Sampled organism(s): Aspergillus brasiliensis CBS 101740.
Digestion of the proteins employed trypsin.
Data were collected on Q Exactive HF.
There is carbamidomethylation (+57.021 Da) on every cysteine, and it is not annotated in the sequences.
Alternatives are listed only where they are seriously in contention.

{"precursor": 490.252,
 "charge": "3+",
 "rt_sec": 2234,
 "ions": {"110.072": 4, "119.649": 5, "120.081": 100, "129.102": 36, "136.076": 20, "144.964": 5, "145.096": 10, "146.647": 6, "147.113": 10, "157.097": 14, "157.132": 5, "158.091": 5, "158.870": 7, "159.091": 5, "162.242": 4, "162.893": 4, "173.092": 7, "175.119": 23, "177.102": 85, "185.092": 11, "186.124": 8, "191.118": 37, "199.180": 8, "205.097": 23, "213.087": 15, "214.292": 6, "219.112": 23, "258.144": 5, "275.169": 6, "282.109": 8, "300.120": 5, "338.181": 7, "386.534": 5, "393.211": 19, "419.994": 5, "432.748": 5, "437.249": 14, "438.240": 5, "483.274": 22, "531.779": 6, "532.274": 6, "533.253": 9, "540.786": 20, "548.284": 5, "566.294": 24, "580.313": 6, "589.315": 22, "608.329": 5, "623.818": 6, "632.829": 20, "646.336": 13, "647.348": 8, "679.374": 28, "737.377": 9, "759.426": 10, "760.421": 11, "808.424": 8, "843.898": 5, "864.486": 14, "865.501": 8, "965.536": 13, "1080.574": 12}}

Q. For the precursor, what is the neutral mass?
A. It is 1467.734 Da, since (m/z − 1.00728) × 3 gives that value.

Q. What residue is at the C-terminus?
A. Arginine (R)

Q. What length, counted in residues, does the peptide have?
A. It has 13 residues.

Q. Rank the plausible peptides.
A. GFSPDTGKIEVYR
Estimated confidence: confident

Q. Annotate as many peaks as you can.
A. 120.081: imm F, 136.076: imm Y, 157.097: int(SP-CO), 158.091: y1-NH3, 175.119: y1, 177.102: a2, 185.092: int(SP), 186.124: int(GK), 205.097: b2, 213.087: int(PD), 282.109: int(SPD-H2O), 300.120: int(SPD), 338.181: y2, 393.211: y10+++, 432.748: y7++, 437.249: y3, 483.274: y8++, 531.779: y9-H2O++, 532.274: y9-NH3++, 540.786: y9++, 548.284: y4-H2O, 566.294: y4, 580.313: y10-H2O++, 589.315: y10++, 623.818: y11-H2O++, 632.829: y11++, 679.374: y5, 864.486: y7, 965.536: y8, 1080.574: y9